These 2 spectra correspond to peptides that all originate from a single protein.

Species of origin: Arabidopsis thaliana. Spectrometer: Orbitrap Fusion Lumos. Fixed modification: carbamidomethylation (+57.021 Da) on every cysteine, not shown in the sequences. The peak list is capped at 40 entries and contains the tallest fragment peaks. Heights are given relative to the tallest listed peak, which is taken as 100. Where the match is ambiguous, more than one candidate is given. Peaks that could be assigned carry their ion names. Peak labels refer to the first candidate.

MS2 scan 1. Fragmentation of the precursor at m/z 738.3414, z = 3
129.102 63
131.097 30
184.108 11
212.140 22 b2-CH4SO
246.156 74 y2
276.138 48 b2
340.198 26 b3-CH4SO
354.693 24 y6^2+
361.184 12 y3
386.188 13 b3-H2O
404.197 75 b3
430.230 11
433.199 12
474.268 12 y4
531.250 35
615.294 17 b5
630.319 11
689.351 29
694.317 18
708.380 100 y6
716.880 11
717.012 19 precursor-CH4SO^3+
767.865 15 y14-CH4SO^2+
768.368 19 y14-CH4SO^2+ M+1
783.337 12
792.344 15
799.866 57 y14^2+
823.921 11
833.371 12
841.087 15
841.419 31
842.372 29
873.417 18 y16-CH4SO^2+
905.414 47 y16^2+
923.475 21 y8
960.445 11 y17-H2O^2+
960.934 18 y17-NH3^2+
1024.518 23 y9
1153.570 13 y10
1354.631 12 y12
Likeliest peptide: M[Oxidation]KQPNPM[Oxidation]NSETSQPHLDAR [high]

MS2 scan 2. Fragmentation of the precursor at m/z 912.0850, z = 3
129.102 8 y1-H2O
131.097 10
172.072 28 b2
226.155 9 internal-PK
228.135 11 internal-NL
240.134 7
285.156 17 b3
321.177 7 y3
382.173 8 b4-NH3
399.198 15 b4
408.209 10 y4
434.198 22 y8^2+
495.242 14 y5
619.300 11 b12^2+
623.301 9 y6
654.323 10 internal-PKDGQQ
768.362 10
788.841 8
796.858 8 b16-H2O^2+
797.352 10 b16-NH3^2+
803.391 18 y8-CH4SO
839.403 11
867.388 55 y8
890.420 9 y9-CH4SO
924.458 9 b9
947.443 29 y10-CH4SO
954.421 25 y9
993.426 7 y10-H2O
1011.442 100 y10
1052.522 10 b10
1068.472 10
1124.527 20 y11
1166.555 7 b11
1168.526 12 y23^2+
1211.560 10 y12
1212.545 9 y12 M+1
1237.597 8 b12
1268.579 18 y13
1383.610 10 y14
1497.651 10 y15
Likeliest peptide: GNLNPKDGQQNANDGSIGSPM[Oxidation]QSSSSK [high]

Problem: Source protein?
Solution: Transcriptional corepressor LEUNIG_HOMOLOG (LUH, O48847).

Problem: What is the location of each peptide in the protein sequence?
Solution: MKQPNPMNSETSQPHLDAR (144-162), GNLNPKDGQQNANDGSIGSPMQSSSSK (321-347).

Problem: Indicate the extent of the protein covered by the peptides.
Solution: Sequence coverage is 6% (46 of 787 residues).